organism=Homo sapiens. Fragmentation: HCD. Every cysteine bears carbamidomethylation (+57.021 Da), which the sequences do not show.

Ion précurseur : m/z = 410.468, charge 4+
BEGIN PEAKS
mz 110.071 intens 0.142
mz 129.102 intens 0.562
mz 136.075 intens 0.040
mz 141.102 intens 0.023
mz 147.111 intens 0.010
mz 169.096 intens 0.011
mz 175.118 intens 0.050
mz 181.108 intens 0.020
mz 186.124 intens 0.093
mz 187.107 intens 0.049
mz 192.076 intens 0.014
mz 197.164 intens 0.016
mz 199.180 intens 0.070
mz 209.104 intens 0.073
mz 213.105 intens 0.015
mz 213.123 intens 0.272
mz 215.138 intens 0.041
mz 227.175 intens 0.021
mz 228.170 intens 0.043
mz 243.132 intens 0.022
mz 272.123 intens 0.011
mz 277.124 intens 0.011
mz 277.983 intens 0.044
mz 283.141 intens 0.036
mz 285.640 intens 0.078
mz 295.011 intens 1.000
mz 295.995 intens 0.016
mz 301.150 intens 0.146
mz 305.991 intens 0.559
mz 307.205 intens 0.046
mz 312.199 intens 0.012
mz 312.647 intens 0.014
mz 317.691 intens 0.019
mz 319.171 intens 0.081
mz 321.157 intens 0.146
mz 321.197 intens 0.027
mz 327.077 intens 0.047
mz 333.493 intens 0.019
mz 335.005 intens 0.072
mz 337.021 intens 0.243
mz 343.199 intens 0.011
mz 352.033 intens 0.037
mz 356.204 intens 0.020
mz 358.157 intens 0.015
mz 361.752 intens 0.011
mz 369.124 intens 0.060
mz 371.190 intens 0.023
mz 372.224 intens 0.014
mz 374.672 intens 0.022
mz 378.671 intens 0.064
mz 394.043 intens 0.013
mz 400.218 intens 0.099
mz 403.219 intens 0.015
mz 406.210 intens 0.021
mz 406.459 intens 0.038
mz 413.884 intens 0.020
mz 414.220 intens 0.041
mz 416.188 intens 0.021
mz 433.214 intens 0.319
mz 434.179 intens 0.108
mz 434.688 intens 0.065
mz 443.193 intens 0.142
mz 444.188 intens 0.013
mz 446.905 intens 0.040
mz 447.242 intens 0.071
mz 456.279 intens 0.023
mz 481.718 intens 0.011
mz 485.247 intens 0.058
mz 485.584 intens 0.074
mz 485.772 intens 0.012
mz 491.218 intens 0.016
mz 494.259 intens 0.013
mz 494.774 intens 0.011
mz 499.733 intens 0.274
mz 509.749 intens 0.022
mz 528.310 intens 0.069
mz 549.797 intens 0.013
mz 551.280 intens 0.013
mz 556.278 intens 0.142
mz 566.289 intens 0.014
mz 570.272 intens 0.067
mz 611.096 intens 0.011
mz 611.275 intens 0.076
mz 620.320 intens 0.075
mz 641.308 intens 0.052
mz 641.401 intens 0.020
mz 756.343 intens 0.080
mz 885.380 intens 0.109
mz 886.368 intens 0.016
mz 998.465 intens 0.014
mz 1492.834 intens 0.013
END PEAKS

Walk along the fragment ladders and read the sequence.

Precursor neutral mass is 1637.843 Da (m/z 410.468, charge state 4+).

y series from the C-terminal end, starting value H2O + H+ (19.018):
y1 175.118: +156.100 = R
y3 319.171: +144.053 = maybe G + S; order not shown
y4 433.214: +114.043 = N
y5 570.272: +137.058 = H
y6 641.308: +71.036 = A
y7 756.343: +115.035 = D
y8 885.380: +129.037 = E
y9 998.465: +113.085 = L/I
MH+ exceeds the last y ion by 640.39, corresponding to a gap (residues unknown)

Stepping through the b ions from the N-terminus, beginning from a proton (1.007):
b2 272.123: +271.116 = maybe D + R; order not shown
b3 400.218: +128.095 = K
b4 528.310: +128.092 = K
b5 641.401: +113.091 = L/I

Together the steps give <gap 271.116>KKLLEDAHN<gap 144.053>R, with each open stretch written as its mass. L is written for L/I.

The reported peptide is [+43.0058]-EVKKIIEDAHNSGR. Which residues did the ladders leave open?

271.116 Da is [+43.0058]-EV, whose residues add up to 271.117.
144.053 Da is SG, whose residues add up to 144.053.
The whole peptide comes to 1637.849 Da, against 1637.843 measured.

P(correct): 99%
Explained peaks:
mz,ion
110.071,imm H
175.118,y_1+
272.123,b_2+
277.124,y_5-NH3++
285.640,y_5++
312.199,b_5-H2O++
312.647,y_6-NH3++
319.171,y_3+
321.157,y_6++
321.197,b_5++
333.493,y_9+++
358.157,internal-IED
371.190,y_10+++
372.224,a_3+
378.671,y_7++
400.218,b_3+
406.210,prec-NH3++++
406.459,prec-NH3++++ iso1
413.884,y_11+++
416.188,y_4-NH3+
433.214,y_4+
443.193,y_8++
491.218,y_9-NH3++
499.733,y_9++
528.310,b_4+
556.278,y_10++
570.272,y_5+
620.320,y_11++
641.308,y_6+
641.401,b_5+
756.343,y_7+
885.380,y_8+
998.465,y_9+